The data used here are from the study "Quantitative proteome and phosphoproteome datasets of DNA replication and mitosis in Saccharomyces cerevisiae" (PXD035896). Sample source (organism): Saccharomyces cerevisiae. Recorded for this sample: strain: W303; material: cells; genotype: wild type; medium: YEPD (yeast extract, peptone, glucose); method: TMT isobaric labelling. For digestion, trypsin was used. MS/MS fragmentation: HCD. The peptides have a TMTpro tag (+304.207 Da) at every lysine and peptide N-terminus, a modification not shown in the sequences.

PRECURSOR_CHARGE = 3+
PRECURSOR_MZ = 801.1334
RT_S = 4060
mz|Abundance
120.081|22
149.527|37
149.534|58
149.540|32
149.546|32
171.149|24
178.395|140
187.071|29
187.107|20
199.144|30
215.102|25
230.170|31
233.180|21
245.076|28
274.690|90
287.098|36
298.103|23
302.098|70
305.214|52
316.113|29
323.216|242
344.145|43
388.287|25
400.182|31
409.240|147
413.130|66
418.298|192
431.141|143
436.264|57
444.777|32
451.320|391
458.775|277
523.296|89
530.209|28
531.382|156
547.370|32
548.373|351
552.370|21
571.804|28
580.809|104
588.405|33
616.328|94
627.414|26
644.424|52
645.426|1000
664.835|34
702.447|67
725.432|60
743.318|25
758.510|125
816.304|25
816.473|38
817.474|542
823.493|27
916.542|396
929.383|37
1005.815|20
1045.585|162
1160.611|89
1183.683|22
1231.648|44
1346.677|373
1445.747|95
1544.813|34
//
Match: LLGNDVEDADVVVLPPK, probability 0.99
Modified residues: only the fixed ones; Chemical formula: C96[13C]14H183N21[15N]4O33; Calculated mass: 2400.3761 Da; Precursor mass error: +0.9 ppm; Explained intensity: 74%; Backbone bonds with an ion: 16 of 16; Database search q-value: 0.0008; Neutral mass: 2400.378 Da; Termini: one end was not made by the enzyme; Residues whose order the peaks leave open: none
Fragment assignments: y1 451.320, y2 548.373, y2²⁺ 274.690, y3 645.426, y3²⁺ 323.216, y4 758.510, b1 418.298, b2 531.382, b3 588.405, b4 702.447, b5 817.474, b6 916.542, b7 1045.585, b8 1160.611, b9 1231.648, b10 1346.677, b11 1445.747, b12 1544.813, y3-H2O 627.414, int VV-CO 171.149, int DA 187.071, int DV-CO 187.107, int VV 199.144, int DV 215.102, int ED 245.076, int GND 287.098, int EDA-H2O 298.103, int DAD 302.098, int EDA 316.113, int DVE 344.145, int LGND 400.182, int EDAD 431.141, cleaved tag 305.214